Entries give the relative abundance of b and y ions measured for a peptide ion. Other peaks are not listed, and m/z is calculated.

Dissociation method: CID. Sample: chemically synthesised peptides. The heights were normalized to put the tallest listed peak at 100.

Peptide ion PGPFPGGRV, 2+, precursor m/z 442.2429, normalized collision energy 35
155.081 [6] [b2]  243.145 [5] [y5++]  252.134 [3] [b3]  274.187 [2] [y2]  316.679 [3] [y6++]  365.206 [57] [y7++]  383.703 [2] [b8++]  388.230 [4] [y4]
393.716 [15] [y8++]  399.203 [21] [b4]  485.283 [100] [y5]  496.255 [2] [b5]  632.352 [8] [y6]  729.404 [15] [y7]  786.426 [14] [y8]

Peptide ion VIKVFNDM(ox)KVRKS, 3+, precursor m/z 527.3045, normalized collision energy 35
213.160 [5] [b2]  341.255 [3] [b3]  351.221 [4] [b6++]  382.726 [26] [y6++]  390.246 [2] [y3]  440.323 [6] [b4]  482.252 [2] [b8++]  489.314 [7] [y4]
497.261 [3] [y8++]  570.795 [18] [y9++]  617.409 [2] [y5]  620.329 [26] [y10++]  673.884 [1] [b11++]  684.377 [100] [y11++]  740.919 [5] [y12++]  764.445 [1] [y6]
816.461 [8] [b7]

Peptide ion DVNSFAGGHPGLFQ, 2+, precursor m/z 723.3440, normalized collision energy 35
215.103 [1] [b2]  294.145 [11] [y2]  329.146 [6] [b3]  416.178 [8] [b4]  515.759 [1] [y10++]  561.303 [45] [y5]  563.246 [14] [b5]  616.296 [54] [y12++]
634.283 [36] [b6]  650.309 [7] [b13++]  665.831 [1] [y13++]  691.305 [9] [b7]  698.362 [9] [y6]  748.326 [3] [b8]  755.383 [21] [y7]  812.405 [93] [y8]
883.442 [100] [y9]  885.385 [46] [b9]  1030.510 [22] [y10]  1039.459 [2] [b11]  1117.542 [14] [y11]  1152.543 [23] [b12]  1231.585 [4] [y12]  1299.612 [22] [b13]

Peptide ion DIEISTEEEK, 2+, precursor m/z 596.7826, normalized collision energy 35
229.118 [30] [b2]  276.155 [5] [y2]  318.148 [1] [y5++]  358.161 [46] [b3]  361.664 [2] [y6++]  405.198 [8] [y3]  418.206 [2] [y7++]  471.245 [39] [b4]
482.727 [20] [y8++]  534.241 [17] [y4]  539.269 [27] [y9++]  558.277 [46] [b5]  635.288 [25] [y5]  659.325 [5] [b6]  722.320 [100] [y6]  788.367 [9] [b7]
835.404 [60] [y7]  917.410 [5] [b8]  964.447 [76] [y8]  1046.452 [5] [b9]  1077.531 [6] [y9]

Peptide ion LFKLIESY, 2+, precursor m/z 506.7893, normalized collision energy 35
182.081 [38] [y1]  261.160 [28] [b2]  269.113 [50] [y2]  389.255 [12] [b3]  398.156 [34] [y3]  416.252 [8] [b7++]  450.247 [2] [y7++]  502.339 [5] [b4]
615.423 [74] [b5]  624.324 [20] [y5]  744.465 [58] [b6]  752.419 [100] [y6]  831.497 [41] [b7]  899.487 [15] [y7]

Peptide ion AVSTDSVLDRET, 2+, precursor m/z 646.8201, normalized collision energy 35
249.108 [2] [y2]  258.145 [3] [b3]  359.193 [1] [b4]  366.698 [1] [y6++]  405.209 [11] [y3]  410.214 [1] [y7++]  474.219 [11] [b5]  518.251 [3] [y9++]
520.236 [25] [y4]  522.770 [11] [b10++]  561.251 [19] [b6]  587.291 [100] [b11++]  611.302 [9] [y11++]  633.320 [39] [y5]  660.320 [5] [b7]  732.389 [7] [y6]
773.404 [9] [b8]  819.421 [16] [y7]  888.431 [9] [b9]  934.448 [9] [y8]  1035.495 [7] [y9]  1044.532 [23] [b10]  1122.527 [22] [y10]  1173.575 [5] [b11]

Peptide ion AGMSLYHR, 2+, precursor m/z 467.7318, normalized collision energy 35
175.119 [23] [y1]  260.106 [8] [b3]  312.178 [42] [y2]  338.182 [46] [y5++]  347.138 [15] [b4]  380.676 [8] [b7++]  403.703 [92] [y6++]  432.213 [88] [y7++]
475.241 [100] [y3]  588.325 [54] [y4]  623.286 [4] [b6]  675.357 [100] [y5]  760.345 [27] [b7]  806.398 [12] [y6]

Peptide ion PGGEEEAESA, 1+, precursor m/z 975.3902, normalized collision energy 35
341.146 [14] [b4]  470.188 [21] [b5]  599.231 [24] [b6]  670.268 [33] [b7]  799.310 [100] [b8]  821.316 [1] [y8]  886.342 [49] [b9]

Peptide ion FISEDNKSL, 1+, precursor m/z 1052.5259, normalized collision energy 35
347.229 [2] [y3]  461.272 [14] [y4]  477.234 [2] [b4]  576.299 [11] [y5]  592.261 [17] [b5]  705.341 [8] [y6]  706.304 [21] [b6]  792.373 [40] [y7]
834.399 [68] [b7]  921.431 [100] [b8]

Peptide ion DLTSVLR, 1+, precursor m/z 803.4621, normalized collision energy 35
330.166 [1] [b3]  387.271 [2] [y3]  474.303 [2] [y4]  516.266 [2] [b5]  575.351 [3] [y5]  629.350 [2] [b6]  688.435 [100] [y6]

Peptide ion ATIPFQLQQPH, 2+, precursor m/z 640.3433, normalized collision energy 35
253.130 [3] [y2]  381.188 [4] [y3]  497.759 [100] [y8++]  509.247 [3] [y4]  554.301 [13] [y9++]  622.331 [4] [y5]  750.389 [2] [y6]  899.499 [3] [b8]
994.510 [22] [y8]  1027.557 [4] [b9]

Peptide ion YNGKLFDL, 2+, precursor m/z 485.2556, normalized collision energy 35
247.129 [20] [y2]  278.114 [41] [b2]  335.135 [3] [b3]  394.197 [7] [y3]  403.724 [4] [y7++]  419.708 [34] [b7++]  463.230 [47] [b4]  507.281 [4] [y4]
576.314 [5] [b5]  635.376 [4] [y5]  692.398 [100] [y6]  723.382 [21] [b6]  806.441 [14] [y7]  838.409 [41] [b7]

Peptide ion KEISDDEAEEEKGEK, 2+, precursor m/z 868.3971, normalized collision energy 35
258.145 [9] [b2]  333.177 [25] [y3]  371.229 [31] [b3]  458.261 [6] [b4]  461.272 [16] [y4]  573.288 [38] [b5]  573.743 [6] [b10++]  590.314 [22] [y5]
683.286 [16] [y12++]  688.315 [28] [b6]  702.312 [12] [b12++]  719.357 [38] [y6]  730.823 [9] [b13++]  739.828 [100] [y13++]  795.344 [53] [b14++]  804.350 [69] [y14++]
817.357 [12] [b7]  848.400 [28] [y7]  888.395 [6] [b8]  919.437 [50] [y8]  1017.437 [19] [b9]  1048.479 [75] [y9]  1146.480 [25] [b10]  1163.506 [91] [y10]
1275.522 [16] [b11]  1278.533 [22] [y11]  1365.565 [75] [y12]  1403.617 [16] [b12]  1460.639 [6] [b13]  1478.649 [34] [y13]  1589.681 [3] [b14]

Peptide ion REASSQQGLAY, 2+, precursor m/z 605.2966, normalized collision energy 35
182.081 [4] [y1]  253.118 [17] [y2]  357.188 [3] [b3]  423.224 [3] [y4]  444.220 [3] [b4]  479.241 [29] [b9++]  514.760 [100] [b10++]  531.252 [2] [b5]
551.282 [5] [y5]  659.311 [6] [b6]  679.341 [1] [y6]  766.373 [2] [y7]  787.369 [9] [b7]  844.391 [4] [b8]  957.475 [38] [b9]  1028.512 [8] [b10]